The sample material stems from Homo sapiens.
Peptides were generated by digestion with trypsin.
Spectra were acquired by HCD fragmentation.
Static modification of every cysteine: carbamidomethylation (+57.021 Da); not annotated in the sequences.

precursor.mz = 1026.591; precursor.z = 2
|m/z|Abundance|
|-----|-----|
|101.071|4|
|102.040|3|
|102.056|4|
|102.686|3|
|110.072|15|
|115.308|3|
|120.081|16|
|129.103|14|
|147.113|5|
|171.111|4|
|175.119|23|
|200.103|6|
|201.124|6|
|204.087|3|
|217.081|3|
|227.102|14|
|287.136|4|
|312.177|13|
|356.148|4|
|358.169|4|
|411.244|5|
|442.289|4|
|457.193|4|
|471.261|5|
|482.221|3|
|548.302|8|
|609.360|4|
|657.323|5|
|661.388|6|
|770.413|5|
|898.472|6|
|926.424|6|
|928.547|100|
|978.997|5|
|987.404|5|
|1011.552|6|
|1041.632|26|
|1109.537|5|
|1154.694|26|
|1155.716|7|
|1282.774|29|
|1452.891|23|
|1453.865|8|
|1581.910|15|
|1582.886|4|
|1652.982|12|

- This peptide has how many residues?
  19 residues in total.

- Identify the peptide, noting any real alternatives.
  - LSAQAEGLQLLPGLIHVHR, 99%

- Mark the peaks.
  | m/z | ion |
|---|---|
| 175.12 | y1 |
| 312.18 | y2 |
| 411.24 | y3 |
| 548.30 | y4 |
| 661.39 | y5 |
| 928.55 | y8 |
| 1041.63 | y9 |
| 1154.69 | y10 |
| 1282.77 | y11 |
| 1452.89 | y13 |
| 1581.91 | y14 |
| 1652.98 | y15 |
| 201.12 | b2 |
| 471.26 | b5 |
| 657.32 | b7 |
| 770.41 | b8 |
| 898.47 | b9 |
| 1011.55 | b10 |
| 171.11 | GL internal |
| 200.10 | AQ internal |
| 287.14 | SAQ internal |
| 358.17 | SAQA internal |
| 101.07 | immonium Q |
| 102.06 | immonium E |
| 110.07 | immonium H |

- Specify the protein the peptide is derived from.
  Nitric oxide synthase 3 (NOS3, P29474), residues 737 to 755.

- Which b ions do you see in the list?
  b2, b5, b7, b8, b9 and b10.

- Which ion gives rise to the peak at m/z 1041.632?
  m/z 1041.632 represents y9, namely the last 9 residues (LPGLIHVHR), charge 1+.